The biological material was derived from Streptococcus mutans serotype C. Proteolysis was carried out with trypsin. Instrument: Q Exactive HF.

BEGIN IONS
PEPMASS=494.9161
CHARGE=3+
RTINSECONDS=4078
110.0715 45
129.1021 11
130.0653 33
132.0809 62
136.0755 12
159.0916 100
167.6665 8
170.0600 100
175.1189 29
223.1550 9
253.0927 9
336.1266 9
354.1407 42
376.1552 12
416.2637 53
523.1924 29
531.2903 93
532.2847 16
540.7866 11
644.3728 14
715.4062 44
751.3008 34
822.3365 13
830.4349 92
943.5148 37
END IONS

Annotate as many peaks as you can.
m/z 159.0916: W immonium
m/z 531.2903: y4
m/z 830.4349: y7
m/z 416.2637: y3
m/z 110.0715: H immonium
m/z 715.4062: y6
m/z 354.1407: TDH internal
m/z 943.5148: y8
m/z 175.1189: y1
m/z 532.2847: y9-NH3^2
m/z 644.3728: y5
m/z 540.7866: y9^2
m/z 253.0927: DH internal

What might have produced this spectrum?
  WTDHIDALDQLR [almost certain]

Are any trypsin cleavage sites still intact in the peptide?
Zero missed sites.

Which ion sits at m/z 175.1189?
You are looking at y1 at m/z 175.1189, which corresponds to the last residue (R), charge 1+.

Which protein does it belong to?
Protein translocase subunit SecA (secA, Q8DSF0), residues 725 to 736.

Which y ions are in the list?
y1, y3, y4, y5, y6, y7, y8 and y9.